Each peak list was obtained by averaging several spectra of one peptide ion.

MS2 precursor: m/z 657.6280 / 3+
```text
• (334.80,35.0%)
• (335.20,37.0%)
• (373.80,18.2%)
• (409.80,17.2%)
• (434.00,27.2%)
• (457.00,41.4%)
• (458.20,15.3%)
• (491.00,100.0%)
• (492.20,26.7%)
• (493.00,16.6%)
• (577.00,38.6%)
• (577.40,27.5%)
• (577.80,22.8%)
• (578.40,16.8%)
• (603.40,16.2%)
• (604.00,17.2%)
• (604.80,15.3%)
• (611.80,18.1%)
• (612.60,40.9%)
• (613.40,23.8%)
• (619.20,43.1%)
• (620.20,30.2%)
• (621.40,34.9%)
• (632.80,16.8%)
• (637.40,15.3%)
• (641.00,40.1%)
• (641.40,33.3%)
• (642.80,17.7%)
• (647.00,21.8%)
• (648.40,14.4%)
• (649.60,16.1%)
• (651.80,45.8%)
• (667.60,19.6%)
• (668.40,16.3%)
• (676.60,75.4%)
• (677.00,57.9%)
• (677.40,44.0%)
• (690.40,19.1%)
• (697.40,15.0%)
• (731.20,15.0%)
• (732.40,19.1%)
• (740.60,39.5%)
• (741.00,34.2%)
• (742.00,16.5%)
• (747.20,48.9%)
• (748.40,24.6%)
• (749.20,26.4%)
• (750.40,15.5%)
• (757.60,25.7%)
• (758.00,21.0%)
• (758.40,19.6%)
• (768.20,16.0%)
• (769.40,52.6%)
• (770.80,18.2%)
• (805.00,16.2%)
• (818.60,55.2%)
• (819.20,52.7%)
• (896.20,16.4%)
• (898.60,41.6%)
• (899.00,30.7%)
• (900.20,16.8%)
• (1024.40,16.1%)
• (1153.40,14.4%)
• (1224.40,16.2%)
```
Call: TQNIYEM[Oxidation]QEAGAQGVC[Carbamidomethyl]R 99%
Mods: oxidation on M7 and carbamidomethylation on C16
Formula: C79H127N25O30S2
Theoretical neutral mass: 1969.8622 Da
Explained intensity: 49%
Bond coverage: 12 of 16
Stretches of unproven order: T1-I4, Y5-E6
Fragment annotation: y2 (335.20), y3 (434.00), y4 (491.00), y5 (619.20), y6 (690.40), y7 (747.20), y8++ (409.80), y11++ (611.80), y13++ (757.60), b4 (457.00), b6 (749.20), b7 (896.20), b8 (1024.40), b9 (1153.40), b9++ (577.00), b10 (1224.40), b10++ (612.60), b11++ (641.00), b12++ (677.00), b13++ (740.60), b14++ (769.40), b15++ (818.60), b16++ (898.60), b6-H2O (731.20), precursor-H2O+++ (651.80)

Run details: Organism of origin: Danio rerio. Fragmented by CID. The fragment scans are low resolution (about ±0.5 m/z).